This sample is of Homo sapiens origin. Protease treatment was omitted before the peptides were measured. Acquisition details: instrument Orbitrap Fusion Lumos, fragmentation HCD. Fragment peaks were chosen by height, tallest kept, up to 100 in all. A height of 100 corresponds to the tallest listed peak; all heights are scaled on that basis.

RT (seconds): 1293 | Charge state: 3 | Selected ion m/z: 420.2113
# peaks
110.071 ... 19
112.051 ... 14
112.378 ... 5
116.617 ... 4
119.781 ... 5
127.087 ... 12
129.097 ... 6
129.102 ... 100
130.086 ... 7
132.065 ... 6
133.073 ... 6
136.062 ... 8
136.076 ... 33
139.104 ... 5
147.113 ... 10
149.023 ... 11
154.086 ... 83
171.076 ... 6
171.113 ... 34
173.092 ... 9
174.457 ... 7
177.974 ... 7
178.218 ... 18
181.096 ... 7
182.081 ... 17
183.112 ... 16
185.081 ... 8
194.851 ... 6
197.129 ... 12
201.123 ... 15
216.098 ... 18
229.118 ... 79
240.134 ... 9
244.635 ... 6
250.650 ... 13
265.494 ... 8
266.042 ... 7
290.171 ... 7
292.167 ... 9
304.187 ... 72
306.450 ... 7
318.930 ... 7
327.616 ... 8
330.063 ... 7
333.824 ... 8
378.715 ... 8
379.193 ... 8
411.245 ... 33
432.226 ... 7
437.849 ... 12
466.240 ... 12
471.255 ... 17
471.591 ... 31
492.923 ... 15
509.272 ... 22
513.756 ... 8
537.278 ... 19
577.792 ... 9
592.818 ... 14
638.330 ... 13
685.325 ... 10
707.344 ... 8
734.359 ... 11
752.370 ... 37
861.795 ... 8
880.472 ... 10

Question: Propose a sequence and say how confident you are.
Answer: SQYKNTARQY, 0.99

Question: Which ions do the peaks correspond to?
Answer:
752.370	y6
136.076	imm Y
537.278	y4
216.098	b2
182.081	y1
638.330	y5
466.240	y3
734.359	y6-H2O
880.472	y7
513.756	y8-NH3^2+
432.226	y7-NH3^2+